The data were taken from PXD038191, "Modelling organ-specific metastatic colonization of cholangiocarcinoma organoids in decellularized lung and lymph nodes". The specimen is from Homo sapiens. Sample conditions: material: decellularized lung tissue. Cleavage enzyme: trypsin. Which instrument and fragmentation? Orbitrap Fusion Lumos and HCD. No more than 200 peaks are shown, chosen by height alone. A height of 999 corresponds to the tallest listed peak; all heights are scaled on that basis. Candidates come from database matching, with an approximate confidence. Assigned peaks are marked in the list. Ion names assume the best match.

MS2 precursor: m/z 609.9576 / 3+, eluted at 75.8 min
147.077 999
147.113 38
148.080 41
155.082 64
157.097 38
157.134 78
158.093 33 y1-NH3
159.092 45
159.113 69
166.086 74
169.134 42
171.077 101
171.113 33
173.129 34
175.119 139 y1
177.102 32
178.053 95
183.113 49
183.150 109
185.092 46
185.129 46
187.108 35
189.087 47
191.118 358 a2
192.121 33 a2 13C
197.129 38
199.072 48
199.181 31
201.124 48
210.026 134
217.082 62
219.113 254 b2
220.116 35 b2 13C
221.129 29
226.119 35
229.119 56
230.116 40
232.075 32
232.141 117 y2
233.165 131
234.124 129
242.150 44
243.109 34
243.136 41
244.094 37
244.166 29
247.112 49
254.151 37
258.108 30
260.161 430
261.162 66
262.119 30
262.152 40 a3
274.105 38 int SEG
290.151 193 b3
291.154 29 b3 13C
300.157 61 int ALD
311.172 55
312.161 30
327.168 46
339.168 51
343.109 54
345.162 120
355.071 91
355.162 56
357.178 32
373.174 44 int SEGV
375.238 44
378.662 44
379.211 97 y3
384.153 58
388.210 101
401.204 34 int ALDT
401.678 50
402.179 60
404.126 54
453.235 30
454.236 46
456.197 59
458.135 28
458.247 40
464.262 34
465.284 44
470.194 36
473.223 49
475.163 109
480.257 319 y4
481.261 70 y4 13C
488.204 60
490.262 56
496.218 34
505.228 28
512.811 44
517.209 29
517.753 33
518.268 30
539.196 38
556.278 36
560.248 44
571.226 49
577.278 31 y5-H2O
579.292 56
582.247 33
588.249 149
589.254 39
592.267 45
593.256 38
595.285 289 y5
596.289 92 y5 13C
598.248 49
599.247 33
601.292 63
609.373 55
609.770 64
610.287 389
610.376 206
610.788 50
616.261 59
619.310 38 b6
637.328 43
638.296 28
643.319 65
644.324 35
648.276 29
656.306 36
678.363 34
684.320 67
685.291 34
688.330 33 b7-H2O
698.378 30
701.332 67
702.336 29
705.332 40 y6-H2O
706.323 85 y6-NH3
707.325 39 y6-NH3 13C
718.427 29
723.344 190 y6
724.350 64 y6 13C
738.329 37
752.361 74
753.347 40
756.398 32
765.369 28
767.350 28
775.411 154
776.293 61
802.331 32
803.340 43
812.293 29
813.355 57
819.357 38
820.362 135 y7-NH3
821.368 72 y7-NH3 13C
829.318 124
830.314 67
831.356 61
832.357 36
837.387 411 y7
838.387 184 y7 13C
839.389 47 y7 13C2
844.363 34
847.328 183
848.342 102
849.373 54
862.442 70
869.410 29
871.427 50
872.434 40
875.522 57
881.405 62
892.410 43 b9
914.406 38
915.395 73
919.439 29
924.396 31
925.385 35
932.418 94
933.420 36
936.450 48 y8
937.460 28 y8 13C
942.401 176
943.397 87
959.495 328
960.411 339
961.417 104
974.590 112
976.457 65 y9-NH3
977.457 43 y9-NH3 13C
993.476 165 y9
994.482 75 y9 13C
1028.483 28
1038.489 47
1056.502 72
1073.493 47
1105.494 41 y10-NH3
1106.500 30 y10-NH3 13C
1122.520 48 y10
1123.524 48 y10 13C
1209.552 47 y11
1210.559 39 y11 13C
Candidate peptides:
1. AFALDTSEGVNQDTFGR	confident
Formula: C78H118N22O29 | Theoretical neutral mass: 1826.8435 Da | Mass error: +4.1 ppm | Intensity explained: 29% | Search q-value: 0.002 | Protein match: Collagen alpha-3(VI) chain (COL6A3, P12111) | Position in protein: 2404-2420 | Organism: Homo sapiens | Observed mass: 1826.851 Da | Cleavage: one end was not made by the enzyme